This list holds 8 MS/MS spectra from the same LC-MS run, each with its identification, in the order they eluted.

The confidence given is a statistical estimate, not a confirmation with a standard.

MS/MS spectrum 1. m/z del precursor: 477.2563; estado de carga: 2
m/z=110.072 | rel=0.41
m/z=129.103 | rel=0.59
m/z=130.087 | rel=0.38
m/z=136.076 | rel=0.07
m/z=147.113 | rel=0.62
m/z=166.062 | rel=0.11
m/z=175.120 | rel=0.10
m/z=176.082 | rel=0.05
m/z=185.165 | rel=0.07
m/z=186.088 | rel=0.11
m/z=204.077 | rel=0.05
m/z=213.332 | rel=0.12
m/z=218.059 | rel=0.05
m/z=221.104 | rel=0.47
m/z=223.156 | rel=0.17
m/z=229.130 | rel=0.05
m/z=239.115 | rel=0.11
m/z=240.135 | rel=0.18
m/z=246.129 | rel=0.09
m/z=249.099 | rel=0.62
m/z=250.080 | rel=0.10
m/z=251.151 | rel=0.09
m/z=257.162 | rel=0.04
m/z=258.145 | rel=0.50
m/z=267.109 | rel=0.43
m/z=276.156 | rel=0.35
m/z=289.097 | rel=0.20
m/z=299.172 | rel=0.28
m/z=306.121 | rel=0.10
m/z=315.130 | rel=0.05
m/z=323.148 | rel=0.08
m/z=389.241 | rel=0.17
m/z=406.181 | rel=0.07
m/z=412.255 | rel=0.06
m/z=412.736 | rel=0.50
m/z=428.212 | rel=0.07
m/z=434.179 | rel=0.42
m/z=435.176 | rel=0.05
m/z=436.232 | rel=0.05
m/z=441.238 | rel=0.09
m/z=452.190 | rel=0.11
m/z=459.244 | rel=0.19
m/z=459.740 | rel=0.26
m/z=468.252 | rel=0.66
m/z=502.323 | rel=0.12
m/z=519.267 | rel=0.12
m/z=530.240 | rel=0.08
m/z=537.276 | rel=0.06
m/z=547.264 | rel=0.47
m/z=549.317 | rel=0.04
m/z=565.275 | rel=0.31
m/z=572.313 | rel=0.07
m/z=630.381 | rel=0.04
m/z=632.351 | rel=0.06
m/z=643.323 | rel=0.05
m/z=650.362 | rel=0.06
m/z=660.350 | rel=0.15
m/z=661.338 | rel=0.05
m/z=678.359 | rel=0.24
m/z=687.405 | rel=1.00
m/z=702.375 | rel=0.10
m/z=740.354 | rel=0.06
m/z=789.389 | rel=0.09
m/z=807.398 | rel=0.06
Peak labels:
  147.113 y1 +K
  276.156 y2 +E
  389.241 y3 +I
  502.323 y4 +L
  630.381 y5 +Q
  687.405 y6 +G
  412.736 y7(2+) +H
  267.109 b2 +EH
  452.190 b4 +GQ
  565.275 b5 +L
  678.359 b6 +I
  807.398 b7 +E
  129.103 y1-18
  130.087 y1-17
  258.145 y2-18
  249.099 b2-18
  306.121 b3-18
  434.179 b4-18
  547.264 b5-18
  660.350 b6-18
  661.338 b6-17
  789.389 b7-18
  239.115 a2
  537.276 a5
  650.362 a6
  468.252 parent-18(2+)
  186.088 GQ internal
  299.172 GQL internal
  323.148 HGQ internal
  412.255 GQLI internal
  436.232 HGQL internal
  110.072 imm(H)
Peptide: EHGQLIEK - secure
Formula: C41H68N12O14
Backbone bonds with an ion: 7 of 7

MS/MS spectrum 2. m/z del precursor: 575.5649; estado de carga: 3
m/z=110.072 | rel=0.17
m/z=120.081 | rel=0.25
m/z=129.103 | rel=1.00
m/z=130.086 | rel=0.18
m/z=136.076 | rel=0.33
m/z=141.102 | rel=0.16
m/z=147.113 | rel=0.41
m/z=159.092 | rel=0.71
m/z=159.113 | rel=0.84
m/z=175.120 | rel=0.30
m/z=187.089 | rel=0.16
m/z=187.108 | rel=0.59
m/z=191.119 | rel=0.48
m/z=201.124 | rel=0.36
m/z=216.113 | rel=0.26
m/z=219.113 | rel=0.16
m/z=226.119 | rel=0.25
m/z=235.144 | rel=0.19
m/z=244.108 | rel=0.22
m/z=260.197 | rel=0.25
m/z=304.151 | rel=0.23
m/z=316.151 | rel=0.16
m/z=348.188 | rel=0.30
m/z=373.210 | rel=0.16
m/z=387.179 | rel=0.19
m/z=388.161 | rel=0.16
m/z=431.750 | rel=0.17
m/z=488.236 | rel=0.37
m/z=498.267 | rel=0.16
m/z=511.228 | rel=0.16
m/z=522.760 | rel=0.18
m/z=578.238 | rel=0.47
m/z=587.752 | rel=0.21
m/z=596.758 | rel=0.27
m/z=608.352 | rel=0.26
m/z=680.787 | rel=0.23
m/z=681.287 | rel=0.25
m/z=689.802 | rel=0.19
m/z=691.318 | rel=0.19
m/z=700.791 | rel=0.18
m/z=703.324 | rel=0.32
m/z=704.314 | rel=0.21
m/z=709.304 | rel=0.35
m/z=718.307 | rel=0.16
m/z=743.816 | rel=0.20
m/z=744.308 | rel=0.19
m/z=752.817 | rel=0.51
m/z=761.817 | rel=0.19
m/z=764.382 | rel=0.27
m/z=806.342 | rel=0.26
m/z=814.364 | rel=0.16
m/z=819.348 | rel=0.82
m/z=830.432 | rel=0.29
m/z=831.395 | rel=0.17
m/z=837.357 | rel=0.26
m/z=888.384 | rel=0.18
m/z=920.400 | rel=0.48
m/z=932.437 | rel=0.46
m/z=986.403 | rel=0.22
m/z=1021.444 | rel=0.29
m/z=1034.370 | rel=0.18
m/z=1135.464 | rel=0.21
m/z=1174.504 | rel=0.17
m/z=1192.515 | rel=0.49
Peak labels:
  175.120 y1 +R
  578.238 y4 +NEC[+57.0215]
  691.318 y5 +L
  806.342 y6 +D
  1034.370 b9
Peptide: RPDGEGC[+57.0215]M[+15.9949]DLNEC[+57.0215]R - probable
Formula: C64H105N23O27S3
Backbone bonds with an ion: 4 of 13

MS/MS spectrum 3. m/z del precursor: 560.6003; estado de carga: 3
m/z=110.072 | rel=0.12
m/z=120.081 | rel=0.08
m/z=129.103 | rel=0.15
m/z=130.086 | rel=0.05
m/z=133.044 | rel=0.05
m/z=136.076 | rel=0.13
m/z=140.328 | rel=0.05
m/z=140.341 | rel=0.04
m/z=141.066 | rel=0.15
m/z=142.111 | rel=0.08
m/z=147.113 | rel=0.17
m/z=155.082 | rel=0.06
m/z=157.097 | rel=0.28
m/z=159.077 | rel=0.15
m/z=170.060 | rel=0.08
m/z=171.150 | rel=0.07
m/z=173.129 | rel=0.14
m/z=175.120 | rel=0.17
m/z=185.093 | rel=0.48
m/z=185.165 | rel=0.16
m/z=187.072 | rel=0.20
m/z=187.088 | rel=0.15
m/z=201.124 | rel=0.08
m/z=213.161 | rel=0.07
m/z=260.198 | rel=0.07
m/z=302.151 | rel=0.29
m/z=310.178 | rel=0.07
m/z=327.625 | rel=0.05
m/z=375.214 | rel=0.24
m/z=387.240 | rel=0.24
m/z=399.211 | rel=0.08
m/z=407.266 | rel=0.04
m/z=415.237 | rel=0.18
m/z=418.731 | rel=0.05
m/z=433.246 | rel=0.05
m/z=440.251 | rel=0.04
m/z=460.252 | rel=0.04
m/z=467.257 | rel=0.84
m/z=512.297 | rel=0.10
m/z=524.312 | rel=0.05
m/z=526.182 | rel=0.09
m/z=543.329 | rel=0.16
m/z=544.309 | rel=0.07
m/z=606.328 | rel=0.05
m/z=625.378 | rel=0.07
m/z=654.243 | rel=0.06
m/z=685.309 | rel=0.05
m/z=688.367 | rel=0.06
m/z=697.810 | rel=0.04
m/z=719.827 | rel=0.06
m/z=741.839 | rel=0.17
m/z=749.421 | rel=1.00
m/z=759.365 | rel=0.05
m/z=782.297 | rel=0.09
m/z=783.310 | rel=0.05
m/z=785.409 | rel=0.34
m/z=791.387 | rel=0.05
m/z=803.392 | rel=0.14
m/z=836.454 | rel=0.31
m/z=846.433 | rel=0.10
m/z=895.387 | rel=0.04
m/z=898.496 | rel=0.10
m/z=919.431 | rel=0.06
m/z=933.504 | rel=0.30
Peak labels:
  175.120 y1 +R
  399.211 y3 +SH
  512.297 y4 +L
  625.378 y5 +L
  785.409 y6 +C[+57.0215]
  898.496 y7 +I
  526.182 b5
  654.243 b6 +Q
  327.625 b6(2+)
  782.297 b7 +Q
  895.387 b8 +I
  110.072 imm(H)
  133.044 imm(C(cam))
Peptide: HNGGC[+57.0215]QQIC[+57.0215]LLSHR - probable
Formula: C67H110N26O21S2
Backbone bonds with an ion: 8 of 13
Apparently also in the isolation window: ADPSPQTIYK, 2+, precursor 560.29. Ions: y1 147.113, b2 187.072, y2 310.178, y4 524.312, y6 749.421, y7 836.454, y8 933.504

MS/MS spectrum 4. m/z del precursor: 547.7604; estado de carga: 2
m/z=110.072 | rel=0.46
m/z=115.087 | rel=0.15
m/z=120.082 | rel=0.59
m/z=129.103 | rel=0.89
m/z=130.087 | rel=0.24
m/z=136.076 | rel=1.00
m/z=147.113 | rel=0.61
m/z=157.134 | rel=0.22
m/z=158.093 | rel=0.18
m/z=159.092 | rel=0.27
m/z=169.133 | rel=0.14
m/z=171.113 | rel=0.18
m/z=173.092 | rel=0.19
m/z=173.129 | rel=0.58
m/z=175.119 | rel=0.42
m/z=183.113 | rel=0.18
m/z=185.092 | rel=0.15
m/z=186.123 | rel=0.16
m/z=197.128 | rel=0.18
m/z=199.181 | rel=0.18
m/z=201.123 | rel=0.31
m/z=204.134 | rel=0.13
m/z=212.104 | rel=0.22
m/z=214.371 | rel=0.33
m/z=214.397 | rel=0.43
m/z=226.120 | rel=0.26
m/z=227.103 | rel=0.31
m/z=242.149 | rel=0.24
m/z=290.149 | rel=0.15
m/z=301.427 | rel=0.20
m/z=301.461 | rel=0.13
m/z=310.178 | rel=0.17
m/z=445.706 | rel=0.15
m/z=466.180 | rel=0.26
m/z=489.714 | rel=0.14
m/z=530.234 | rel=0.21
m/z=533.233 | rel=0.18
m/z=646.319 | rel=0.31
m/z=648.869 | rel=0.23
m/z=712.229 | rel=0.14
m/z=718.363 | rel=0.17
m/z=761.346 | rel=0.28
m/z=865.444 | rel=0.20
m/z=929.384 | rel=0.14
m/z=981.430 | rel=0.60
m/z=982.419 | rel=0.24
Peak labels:
  175.119 y1 +R
  290.149 y2 +D
  533.233 y4 +QD
  646.319 y5 +L
  761.346 y6 +D
  981.430 y8 +GY
  171.113 b2 +LG
  158.093 y1-17
  136.076 imm(Y)
Peptide: LGYDLQDDR - secure
Formula: C46H71N13O18
Backbone bonds with an ion: 7 of 8

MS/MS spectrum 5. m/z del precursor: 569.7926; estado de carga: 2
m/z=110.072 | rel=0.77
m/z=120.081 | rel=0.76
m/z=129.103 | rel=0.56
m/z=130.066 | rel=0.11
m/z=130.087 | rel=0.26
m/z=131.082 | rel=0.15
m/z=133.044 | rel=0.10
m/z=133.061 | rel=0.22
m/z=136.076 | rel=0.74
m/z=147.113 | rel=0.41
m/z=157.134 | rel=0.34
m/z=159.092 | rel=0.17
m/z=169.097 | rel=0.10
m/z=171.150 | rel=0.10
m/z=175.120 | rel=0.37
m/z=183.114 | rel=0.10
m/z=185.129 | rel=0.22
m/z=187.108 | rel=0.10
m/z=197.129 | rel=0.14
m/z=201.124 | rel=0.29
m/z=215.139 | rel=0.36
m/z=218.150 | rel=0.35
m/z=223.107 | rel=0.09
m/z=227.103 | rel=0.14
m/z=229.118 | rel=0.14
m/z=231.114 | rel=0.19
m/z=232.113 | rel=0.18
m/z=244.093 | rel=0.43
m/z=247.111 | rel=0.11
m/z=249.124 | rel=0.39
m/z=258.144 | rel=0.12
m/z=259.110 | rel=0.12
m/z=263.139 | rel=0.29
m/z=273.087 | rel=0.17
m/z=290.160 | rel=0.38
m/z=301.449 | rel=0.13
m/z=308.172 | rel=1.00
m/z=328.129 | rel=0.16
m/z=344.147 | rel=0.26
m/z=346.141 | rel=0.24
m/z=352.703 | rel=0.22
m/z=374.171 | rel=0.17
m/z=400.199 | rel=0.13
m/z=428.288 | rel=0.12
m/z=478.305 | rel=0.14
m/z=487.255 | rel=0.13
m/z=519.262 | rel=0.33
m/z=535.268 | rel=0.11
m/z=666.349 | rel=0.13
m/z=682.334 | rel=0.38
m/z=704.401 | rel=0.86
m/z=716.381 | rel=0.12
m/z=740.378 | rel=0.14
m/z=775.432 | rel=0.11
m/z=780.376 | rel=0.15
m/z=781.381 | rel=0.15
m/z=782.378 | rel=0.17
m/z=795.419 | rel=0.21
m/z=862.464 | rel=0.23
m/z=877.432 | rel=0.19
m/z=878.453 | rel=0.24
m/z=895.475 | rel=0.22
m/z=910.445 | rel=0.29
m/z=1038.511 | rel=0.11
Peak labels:
  147.113 y1 +K
  218.150 y2 +A
  478.305 y4 +FI
  704.401 y6 +PE
  352.703 y6(2+)
  775.432 y7 +A
  862.464 y8 +S
  129.103 y1-18
  130.087 y1-17
  201.124 y2-17
  259.110 b2-18
  346.141 b3-18
  249.124 a2
  374.171 PEF internal
  487.255 PEFI internal
  120.081 imm(F)
Peptide: EFSAPEFIAK - secure
Formula: C54H79N11O16
Backbone bonds with an ion: 6 of 9
Apparently also in the isolation window: LDDLYGTWR, 2+, precursor 569.78. Ions: y1 175.120, b2 229.118, b3 344.147, y5 682.334, y6 795.419, y7 910.445

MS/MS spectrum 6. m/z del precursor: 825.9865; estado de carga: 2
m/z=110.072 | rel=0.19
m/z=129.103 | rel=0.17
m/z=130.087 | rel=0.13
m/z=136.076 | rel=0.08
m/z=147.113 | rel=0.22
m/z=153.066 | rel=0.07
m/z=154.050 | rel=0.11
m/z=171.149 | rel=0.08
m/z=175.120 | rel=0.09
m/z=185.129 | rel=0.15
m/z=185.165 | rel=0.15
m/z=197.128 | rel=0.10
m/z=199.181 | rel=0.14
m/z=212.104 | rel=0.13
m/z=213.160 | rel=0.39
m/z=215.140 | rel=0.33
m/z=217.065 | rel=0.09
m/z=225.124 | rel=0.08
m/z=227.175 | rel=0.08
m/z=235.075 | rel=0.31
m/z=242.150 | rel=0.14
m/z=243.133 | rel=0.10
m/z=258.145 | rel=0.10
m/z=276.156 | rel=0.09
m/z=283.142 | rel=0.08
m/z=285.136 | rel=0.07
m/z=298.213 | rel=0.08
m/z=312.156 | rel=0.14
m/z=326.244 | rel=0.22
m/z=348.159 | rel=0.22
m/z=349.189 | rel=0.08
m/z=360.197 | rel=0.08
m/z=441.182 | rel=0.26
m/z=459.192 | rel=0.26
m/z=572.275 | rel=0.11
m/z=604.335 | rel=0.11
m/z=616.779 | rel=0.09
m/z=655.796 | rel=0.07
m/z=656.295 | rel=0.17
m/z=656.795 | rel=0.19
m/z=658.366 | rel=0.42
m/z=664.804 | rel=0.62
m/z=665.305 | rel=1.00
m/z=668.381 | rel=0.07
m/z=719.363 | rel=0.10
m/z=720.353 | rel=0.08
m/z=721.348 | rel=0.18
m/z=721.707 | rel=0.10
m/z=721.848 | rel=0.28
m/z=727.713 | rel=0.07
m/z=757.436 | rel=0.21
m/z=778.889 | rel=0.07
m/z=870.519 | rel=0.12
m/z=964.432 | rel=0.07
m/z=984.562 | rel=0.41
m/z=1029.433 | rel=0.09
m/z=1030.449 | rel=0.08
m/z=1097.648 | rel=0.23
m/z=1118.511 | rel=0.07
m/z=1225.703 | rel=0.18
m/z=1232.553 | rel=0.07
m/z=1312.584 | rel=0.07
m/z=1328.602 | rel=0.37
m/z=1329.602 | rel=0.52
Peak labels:
  175.120 y1 +R
  658.366 y6
  757.436 y7 +V
  870.519 y8 +L
  984.562 y9 +N
  1097.648 y10 +I
  1225.703 y11 +Q
  185.129 b2 +AL
  298.213 b3 +L
Peptide: ALLQQINLVGGQQIR - secure
Formula: C72H127N23O21
Backbone bonds with an ion: 9 of 14

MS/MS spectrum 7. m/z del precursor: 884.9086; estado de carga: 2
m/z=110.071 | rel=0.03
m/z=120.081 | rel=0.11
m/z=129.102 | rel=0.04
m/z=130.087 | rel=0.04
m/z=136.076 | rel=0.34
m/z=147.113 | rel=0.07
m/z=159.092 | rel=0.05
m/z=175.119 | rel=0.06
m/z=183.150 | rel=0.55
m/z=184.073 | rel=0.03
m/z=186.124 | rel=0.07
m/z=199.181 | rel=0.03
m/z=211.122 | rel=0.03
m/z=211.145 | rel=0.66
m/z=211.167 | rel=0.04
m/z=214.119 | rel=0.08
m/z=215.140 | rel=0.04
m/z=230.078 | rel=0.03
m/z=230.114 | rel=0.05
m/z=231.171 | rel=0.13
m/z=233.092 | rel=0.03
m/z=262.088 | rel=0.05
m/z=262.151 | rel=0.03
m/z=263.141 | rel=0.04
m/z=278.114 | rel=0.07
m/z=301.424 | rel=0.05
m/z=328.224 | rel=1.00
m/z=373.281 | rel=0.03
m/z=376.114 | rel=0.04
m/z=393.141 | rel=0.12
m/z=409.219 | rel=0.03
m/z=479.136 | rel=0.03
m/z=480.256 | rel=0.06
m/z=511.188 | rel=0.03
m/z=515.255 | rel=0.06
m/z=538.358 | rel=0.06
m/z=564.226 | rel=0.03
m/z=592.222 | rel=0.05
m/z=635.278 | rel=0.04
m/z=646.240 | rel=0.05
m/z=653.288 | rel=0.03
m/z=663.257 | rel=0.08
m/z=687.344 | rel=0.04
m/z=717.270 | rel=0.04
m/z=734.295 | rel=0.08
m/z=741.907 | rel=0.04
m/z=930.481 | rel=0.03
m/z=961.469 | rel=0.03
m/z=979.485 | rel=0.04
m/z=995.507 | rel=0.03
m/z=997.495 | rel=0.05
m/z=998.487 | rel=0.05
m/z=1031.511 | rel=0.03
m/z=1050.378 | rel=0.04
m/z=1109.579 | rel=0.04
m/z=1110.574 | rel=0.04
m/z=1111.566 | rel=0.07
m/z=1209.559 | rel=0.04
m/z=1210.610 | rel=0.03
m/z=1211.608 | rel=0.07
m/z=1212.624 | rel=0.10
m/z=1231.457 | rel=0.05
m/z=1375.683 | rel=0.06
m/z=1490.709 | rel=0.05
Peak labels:
  231.171 y2 +LV
  328.224 y3 +P
  538.358 y5 +PI
  262.088 b2 +NM[+15.9949]
  479.136 b4 +C[+57.0215]G
  592.222 b5 +L
  663.257 b6 +A
  734.295 b7 +A
  1231.457 b11
  646.240 b6-17
  717.270 b7-17
  1050.378 b10-18
  564.226 a5
  136.076 imm(Y)
Peptide: NM[+15.9949]C[+57.0215]GLAAC[+57.0215]SSYPIPLV - secure
Formula: C75H121N19O24S3
Backbone bonds with an ion: 8 of 15

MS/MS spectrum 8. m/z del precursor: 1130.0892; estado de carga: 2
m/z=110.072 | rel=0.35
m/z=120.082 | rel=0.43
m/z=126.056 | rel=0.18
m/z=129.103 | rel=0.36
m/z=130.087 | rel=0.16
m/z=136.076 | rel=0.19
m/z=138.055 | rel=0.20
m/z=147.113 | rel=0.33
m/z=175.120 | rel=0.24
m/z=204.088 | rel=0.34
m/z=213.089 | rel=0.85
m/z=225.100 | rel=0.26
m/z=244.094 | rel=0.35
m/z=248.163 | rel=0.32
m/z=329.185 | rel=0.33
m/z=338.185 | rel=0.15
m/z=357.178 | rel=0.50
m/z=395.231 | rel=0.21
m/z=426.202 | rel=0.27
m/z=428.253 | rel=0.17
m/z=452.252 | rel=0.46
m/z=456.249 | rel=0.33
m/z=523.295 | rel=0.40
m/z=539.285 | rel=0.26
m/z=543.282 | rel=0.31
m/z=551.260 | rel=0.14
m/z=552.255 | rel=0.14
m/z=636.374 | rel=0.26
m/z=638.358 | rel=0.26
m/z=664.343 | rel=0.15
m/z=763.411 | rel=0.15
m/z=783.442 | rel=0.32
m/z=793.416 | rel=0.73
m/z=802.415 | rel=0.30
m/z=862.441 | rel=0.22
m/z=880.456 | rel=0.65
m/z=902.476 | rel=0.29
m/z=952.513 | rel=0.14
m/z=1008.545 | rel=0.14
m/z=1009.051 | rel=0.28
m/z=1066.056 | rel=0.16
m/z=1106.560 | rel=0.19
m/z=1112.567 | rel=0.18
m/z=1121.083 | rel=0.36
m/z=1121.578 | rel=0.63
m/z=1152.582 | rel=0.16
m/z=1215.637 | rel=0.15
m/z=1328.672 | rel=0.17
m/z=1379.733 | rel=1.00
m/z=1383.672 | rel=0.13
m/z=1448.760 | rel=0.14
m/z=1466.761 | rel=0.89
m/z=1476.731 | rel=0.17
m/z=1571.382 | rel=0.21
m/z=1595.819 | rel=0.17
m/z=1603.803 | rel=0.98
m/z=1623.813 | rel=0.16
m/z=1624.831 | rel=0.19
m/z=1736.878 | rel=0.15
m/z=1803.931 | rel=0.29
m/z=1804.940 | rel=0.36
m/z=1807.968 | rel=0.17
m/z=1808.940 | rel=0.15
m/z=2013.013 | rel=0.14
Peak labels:
  147.113 y1 +K
  248.163 y2 +T
  395.231 y3 +F
  452.252 y4 +G
  523.295 y5 +A
  636.374 y6 +L
  783.442 y7 +F
  1379.733 y12
  1466.761 y13 +S
  1603.803 y14 +H
  802.415 y14(2+)
  1803.931 y16 +SI
  902.476 y16(2+)
  1008.545 y18(2+) +LV
  1066.056 y19(2+) +D
  244.094 b3 +GAD
  357.178 b4 +L
  456.249 b5 +V
  543.282 b6 +S
  793.416 b8 +IH
  880.456 b9 +S
  1476.731 b14
  1623.813 b15 +F
  1736.878 b16 +L
  129.103 y1-18
  130.087 y1-17
  1448.760 y13-18
  638.358 b7-18
  862.441 b9-18
  329.185 a4
  428.253 a5
  1595.819 a15
  1121.083 parent-18(2+)
  1121.578 parent-17(2+)
  225.100 HS internal
  338.185 SIH internal
  110.072 imm(H)
  120.082 imm(F)
  1009.051 y18(2+) M+1
  1804.940 y16 M+1
Peptide: GADLVSIHSPQEELFLAGFTK - secure
Formula: C103H159N25O32
Backbone bonds with an ion: 15 of 20

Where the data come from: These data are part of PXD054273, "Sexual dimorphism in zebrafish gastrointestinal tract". The sample comes from Danio rerio. The sample: material: gastrointestinal tract. Protein cleavage by trypsin. Fragmentation was carried out by HCD, with Q Exactive HF as the instrument.